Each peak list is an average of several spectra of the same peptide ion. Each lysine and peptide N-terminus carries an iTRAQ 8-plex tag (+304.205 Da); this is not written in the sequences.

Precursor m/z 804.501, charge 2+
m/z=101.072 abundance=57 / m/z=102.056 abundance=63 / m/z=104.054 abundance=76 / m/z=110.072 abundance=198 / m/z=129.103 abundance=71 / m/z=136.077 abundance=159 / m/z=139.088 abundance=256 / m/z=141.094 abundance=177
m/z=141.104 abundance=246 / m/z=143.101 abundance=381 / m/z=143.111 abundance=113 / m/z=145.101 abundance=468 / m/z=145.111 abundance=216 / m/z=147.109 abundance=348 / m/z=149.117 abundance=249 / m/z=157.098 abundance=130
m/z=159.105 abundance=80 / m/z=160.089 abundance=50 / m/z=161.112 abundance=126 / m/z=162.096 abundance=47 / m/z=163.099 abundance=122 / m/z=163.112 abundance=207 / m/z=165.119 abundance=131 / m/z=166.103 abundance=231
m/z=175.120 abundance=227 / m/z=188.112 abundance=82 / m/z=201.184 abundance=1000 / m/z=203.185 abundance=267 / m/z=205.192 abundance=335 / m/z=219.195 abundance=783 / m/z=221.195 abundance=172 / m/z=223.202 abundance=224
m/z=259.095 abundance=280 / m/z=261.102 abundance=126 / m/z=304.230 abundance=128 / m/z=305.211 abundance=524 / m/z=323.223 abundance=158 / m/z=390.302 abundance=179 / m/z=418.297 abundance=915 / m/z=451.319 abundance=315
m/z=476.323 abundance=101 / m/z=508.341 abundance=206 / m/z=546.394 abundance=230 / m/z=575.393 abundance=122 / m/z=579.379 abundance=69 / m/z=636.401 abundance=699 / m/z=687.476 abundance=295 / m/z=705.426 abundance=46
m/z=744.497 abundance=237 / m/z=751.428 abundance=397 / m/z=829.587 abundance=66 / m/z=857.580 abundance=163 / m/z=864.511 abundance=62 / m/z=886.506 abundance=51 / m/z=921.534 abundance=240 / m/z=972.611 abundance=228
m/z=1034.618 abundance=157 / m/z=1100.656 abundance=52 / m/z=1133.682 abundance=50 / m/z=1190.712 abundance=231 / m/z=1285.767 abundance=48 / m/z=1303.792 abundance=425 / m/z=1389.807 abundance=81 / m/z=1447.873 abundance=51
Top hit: IGVLGLN[+0.9840]GAGK
P(correct): 99%
Modifications: deamidation on N7
Elemental formula: C58[13C]14H126N18[15N]2O20
Matched intensity: 37%
Backbone bonds with an ion: 10 of 10
Protein: Energy-dependent translational throttle protein EttA (ettA, P0A9W3)
Residues whose order the peaks leave open: none
Identified fragments:
451.319  y1 +K
508.341  y2 +G
579.379  y3 +A
636.401  y4 +G
751.428  y5 +N[+0.9840]
864.511  y6 +L
921.534  y7 +G
1034.618  y8 +L
1133.682  y9 +V
1190.712  y10 +G
418.297  b1 +I
687.476  b4 +GVL
744.497  b5 +G
857.580  b6 +L
972.611  b7 +N[+0.9840]
1100.656  b9 +GA
390.302  a1
546.394  a3
829.587  a6
305.211  intact tag

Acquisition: The sample was obtained from Escherichia coli. Fragment ions were generated by HCD.